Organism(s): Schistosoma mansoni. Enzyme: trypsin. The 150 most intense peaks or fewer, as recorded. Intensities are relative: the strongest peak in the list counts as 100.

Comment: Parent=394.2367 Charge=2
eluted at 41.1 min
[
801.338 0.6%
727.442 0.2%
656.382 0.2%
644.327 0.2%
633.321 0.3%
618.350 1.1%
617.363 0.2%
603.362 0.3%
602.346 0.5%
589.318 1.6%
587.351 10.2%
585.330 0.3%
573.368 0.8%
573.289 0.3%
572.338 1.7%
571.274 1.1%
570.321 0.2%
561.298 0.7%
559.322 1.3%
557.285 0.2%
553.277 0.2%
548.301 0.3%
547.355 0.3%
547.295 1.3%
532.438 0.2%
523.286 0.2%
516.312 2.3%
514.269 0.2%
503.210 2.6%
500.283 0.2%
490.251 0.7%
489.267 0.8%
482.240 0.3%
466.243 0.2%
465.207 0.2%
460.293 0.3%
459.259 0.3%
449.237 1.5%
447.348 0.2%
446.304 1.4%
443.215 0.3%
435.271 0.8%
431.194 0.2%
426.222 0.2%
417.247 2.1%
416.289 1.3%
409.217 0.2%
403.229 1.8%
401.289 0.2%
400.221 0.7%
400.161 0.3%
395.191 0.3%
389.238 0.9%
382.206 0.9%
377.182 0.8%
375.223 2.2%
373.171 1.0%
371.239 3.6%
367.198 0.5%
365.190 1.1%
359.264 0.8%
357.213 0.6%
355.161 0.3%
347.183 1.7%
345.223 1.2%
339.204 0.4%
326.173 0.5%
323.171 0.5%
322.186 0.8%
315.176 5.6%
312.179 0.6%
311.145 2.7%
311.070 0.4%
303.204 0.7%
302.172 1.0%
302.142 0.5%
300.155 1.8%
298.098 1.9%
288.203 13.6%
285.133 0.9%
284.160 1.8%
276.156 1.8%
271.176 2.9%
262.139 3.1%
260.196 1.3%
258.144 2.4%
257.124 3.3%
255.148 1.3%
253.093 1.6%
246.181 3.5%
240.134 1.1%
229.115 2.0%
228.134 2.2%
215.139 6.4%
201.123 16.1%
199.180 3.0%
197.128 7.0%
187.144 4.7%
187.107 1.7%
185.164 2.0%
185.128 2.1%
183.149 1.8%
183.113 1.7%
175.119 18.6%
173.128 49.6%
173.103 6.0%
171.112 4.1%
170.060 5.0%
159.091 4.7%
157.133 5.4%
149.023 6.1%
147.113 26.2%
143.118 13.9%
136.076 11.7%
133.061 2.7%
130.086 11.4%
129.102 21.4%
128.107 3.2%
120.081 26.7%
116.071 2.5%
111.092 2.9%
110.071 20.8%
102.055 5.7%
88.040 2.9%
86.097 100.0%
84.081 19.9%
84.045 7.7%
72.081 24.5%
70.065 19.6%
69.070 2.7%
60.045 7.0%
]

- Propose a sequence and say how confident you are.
  SIAVEIR
How sure: 0.95
Close rivals: none

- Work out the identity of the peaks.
  60.045 → a1
72.081 → immonium V
84.045 → immonium E-H2O
86.097 → immonium L/I
102.055 → immonium E
143.118 → internal AV-CO
157.133 → internal IA-CO
171.112 → internal AV
173.128 → a2
175.119 → y1
183.113 → b2-H2O
185.128 → internal IA
201.123 → b2
271.176 → y2-NH3
288.203 → y2
300.155 → internal AVE
400.221 → y3-NH3
417.247 → y3
516.312 → y4
570.321 → y5-NH3
587.351 → y5

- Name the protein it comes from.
  Putative alpha-glucosidase (A0A3Q0KD49), residues 105 to 111.

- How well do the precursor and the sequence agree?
  The calculated m/z is 394.2373, so the error is -1.4 ppm.

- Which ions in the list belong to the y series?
  y1, y2, y3, y4 and y5.

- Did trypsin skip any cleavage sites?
  No.